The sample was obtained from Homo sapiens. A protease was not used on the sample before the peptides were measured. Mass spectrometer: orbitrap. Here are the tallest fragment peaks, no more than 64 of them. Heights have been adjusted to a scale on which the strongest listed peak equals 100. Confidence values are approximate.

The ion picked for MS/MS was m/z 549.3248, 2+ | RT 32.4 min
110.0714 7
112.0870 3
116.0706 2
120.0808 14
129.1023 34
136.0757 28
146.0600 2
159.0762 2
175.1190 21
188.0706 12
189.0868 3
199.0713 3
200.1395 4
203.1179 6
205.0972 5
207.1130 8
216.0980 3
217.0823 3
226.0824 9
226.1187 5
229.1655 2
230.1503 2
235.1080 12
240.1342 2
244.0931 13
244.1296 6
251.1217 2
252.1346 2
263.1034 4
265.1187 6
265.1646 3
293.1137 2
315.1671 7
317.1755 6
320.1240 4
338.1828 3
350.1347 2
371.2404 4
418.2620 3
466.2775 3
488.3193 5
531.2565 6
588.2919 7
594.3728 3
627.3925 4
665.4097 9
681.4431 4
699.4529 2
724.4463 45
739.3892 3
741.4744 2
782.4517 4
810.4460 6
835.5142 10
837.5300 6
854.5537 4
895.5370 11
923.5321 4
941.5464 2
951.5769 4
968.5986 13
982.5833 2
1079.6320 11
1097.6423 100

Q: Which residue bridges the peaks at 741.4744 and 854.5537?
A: A difference of 113.0793 is observed; it matches leucine or isoleucine (L/I), residue mass 113.0841.

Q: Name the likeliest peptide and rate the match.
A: ENLPRTVIR
Confidence in the match: 99%

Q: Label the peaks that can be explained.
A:
- imm. R-NH3, 112.09
- y1, 175.12
- a2, 216.10
- b2-H2O, 226.08
- b2, 244.09
- y6^2, 371.24
- y4, 488.32
- y5-NH3, 627.39
- y6-NH3, 724.45
- y6, 741.47
- a7, 782.45
- b7, 810.45
- y7-NH3, 837.53
- y7, 854.55
- a8, 895.54
- b8, 923.53
- y8-NH3, 951.58
- y8, 968.60
- parent, 1097.64

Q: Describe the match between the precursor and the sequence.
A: -0.2 ppm, based on a calculated m/z of 549.3249.

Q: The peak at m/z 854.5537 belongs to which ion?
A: The signal at m/z 854.5537 is annotated y7: the last 7 residues (LPRTVIR), charge 1+.